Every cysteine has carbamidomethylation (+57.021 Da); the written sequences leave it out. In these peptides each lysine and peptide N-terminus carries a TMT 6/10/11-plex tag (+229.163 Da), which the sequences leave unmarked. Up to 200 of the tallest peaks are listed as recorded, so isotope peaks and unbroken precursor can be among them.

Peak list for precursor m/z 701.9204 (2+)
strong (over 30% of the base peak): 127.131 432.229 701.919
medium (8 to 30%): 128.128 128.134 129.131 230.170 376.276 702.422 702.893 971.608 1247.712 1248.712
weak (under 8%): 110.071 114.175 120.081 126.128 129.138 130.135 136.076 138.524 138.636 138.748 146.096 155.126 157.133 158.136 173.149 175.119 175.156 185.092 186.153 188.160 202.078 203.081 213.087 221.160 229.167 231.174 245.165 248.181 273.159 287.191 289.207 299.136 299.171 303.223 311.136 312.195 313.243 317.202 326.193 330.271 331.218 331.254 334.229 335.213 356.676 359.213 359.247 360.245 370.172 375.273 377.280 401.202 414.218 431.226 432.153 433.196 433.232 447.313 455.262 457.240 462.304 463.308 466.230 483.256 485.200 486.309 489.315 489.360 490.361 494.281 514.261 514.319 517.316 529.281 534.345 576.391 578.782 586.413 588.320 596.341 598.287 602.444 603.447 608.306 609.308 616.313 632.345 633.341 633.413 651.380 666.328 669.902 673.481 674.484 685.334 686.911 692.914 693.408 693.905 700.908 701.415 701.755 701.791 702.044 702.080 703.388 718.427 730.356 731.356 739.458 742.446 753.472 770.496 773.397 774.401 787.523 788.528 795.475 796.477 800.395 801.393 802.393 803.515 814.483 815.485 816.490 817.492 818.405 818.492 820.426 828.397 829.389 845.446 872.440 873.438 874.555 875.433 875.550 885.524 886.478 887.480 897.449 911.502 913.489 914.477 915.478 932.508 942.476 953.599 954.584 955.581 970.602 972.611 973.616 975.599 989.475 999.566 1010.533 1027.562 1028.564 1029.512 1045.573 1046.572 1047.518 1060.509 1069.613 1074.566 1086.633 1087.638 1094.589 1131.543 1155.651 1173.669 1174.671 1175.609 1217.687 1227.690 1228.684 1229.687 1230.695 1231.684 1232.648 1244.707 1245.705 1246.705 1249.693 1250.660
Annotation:
ion	m/z
y(1) +K	376.276
y(2) +I	489.360
y(3) +L	602.444
y(4) +A	673.481
y(5) +N	787.523
y(6) +S	874.555
y(7) +P	971.608
y(7)(2+)	486.309
y(8) +D	1086.633
b(1) +S	317.202
b(2) +D	432.229
b(3) +P	529.281
b(4) +S	616.313
b(5) +N	730.356
b(6) +A	801.393
b(7) +L	914.477
b(8) +I	1027.562
y(1)-NH3	359.247
y(5)-NH3	770.496
y(7)-H2O	953.599
y(7)-NH3	954.584
y(8)-NH3	1069.613
b(2)-H2O	414.218
b(7)-NH3	897.449
b(8)-NH3	1010.533
a(1)	289.207
a(4)	588.320
a(6)	773.397
a(7)	886.478
a(8)	999.566
parent-H2O(2+)	692.914
parent(2+)	701.919
internal PS	185.092
internal DP	213.087
internal PSN	299.136
internal NAL	299.171
internal PSNA	370.172
internal PSNAL	483.256
internal PSNALI	596.341
cleaved tag	230.170
reporter	126.128
reporter	127.131
reporter	128.128
reporter	128.134
reporter	129.131
reporter	129.138
reporter	130.135
cleaved tag iso1	231.174
y(1) iso1	377.280
b(2) iso1	433.232
y(2) iso1	490.361
y(3) iso1	603.447
y(4) iso1	674.484
parent(2+) iso1	702.422
b(5) iso1	731.356
a(6) iso1	774.401
y(5) iso1	788.528
b(6) iso1	802.393
a(7) iso1	887.480
b(7) iso1	915.478
y(7)-NH3 iso1	955.581
y(7) iso1	972.611
y(7) iso2	973.616
b(8) iso1	1028.564
y(8) iso1	1087.638
Best hit: SDPSNALIK
ID confidence: 99%
Modified residues: only the fixed ones
Molecular formula: C56[13C]8H109N13[15N]2O19
Precursor error: +2.1 ppm
Backbone bonds with an ion: 8 of 8
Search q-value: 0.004
Observed mass: 1401.826 Da

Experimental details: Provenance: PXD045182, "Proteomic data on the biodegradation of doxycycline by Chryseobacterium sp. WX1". This one is from Chryseobacterium sp. P567. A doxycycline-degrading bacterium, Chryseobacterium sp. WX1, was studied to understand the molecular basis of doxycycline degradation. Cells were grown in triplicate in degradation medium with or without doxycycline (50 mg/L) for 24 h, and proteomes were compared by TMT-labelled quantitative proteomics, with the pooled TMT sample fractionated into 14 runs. Sample conditions: strain: WX1; material: cells; time: 24 h; medium: doxycycline degradation medium. Digest: trypsin. Acquired on Orbitrap Exploris 480 with HCD.